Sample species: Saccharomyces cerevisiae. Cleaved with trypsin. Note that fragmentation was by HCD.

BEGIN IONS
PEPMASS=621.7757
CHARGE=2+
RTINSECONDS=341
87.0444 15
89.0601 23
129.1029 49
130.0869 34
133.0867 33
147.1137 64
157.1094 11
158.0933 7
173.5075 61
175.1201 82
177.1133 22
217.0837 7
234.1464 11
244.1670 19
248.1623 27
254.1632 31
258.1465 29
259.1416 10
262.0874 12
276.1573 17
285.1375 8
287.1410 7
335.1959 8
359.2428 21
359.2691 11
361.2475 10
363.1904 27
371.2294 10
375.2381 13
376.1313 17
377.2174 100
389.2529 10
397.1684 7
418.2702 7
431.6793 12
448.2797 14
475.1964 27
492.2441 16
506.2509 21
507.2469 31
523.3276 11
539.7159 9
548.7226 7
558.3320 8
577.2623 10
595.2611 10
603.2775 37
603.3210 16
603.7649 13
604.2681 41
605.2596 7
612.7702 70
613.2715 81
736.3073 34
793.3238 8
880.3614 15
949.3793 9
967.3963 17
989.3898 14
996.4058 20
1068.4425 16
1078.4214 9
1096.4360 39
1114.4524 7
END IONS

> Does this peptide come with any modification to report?
None.

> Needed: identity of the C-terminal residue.
It is lysine (K).

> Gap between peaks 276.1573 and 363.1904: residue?
The peaks are 87.0331 apart, matching serine (S) with residue mass 87.0320.

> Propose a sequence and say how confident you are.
{"RPHDDDGSSEK": 0.99}

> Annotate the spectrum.
129.1029 y1-H2O, 130.0869 y1-NH3, 147.1137 y1, 217.0837 SE internal, 254.1632 b2, 258.1465 y2-H2O, 276.1573 y2, 363.1904 y3, 397.1684 b7 2+, 431.6793 b8-H2O 2+, 475.1964 b9-H2O 2+, 506.2509 b4, 507.2469 y5, 539.7159 b10-H2O 2+, 548.7226 b10 2+, 604.2681 y6-H2O, 612.7702 parent-H2O 2+, 613.2715 parent-H2O 2+ 13C, 736.3073 b6, 793.3238 b7, 880.3614 b8, 949.3793 b9-H2O, 967.3963 b9, 989.3898 y9, 1068.4425 a10, 1078.4214 b10-H2O, 1096.4360 b10

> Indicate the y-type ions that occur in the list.
y1, y2, y3, y5 and y9.

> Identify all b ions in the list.
b2, b4, b6, b7, b8, b9 and b10.

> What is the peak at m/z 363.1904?
m/z 363.1904 is identified as y3, representing the last 3 residues (SEK), charge 1+.